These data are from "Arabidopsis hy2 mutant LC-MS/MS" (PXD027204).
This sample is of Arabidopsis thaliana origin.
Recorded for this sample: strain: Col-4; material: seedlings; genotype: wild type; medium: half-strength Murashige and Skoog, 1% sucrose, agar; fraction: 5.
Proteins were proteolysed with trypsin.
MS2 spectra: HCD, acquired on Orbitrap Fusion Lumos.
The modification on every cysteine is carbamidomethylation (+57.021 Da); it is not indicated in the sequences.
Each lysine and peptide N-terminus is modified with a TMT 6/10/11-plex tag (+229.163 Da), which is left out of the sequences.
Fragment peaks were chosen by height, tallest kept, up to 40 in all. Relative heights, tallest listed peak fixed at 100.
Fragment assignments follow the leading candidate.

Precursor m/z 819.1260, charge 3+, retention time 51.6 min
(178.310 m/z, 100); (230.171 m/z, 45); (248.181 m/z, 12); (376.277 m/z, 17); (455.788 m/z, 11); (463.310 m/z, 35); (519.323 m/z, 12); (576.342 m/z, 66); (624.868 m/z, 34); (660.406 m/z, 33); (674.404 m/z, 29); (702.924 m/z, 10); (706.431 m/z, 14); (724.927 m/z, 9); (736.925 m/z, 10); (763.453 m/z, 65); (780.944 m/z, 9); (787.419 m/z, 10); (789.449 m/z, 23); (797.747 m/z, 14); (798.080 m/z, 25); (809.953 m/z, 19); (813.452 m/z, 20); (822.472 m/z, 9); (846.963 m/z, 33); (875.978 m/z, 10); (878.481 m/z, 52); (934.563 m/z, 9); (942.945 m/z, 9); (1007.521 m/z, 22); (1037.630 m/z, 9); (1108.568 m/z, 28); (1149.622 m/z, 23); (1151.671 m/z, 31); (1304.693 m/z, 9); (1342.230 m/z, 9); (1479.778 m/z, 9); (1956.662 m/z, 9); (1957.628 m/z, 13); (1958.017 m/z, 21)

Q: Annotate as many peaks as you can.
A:
whole tag: 230.17
y1: 376.28
y2: 463.31
b7++: 519.32
b8++: 576.34
b9++: 624.87
b10++: 674.40
y5: 706.43
b11++: 724.93
y6: 763.45
b12++: 789.45
prec-NH3+++: 813.45
b5-NH3: 822.47
b13++: 846.96
y7: 878.48
y8: 1007.52
b7: 1037.63
y9: 1108.57
b8: 1151.67
y11: 1304.69

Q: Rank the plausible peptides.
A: VERPQVVNPVTEN(+0.98)GGSVSK
Posterior probability: 0.99

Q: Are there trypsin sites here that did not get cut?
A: None were missed.

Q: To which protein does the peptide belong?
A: Protein CLMP1 (CLMP1, O48802), residues 231 to 249.

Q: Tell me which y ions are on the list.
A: y1, y2, y5, y6, y7, y8, y9 and y11.

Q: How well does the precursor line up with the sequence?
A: The m/z calculates to 819.1234, so the error is +3.2 ppm.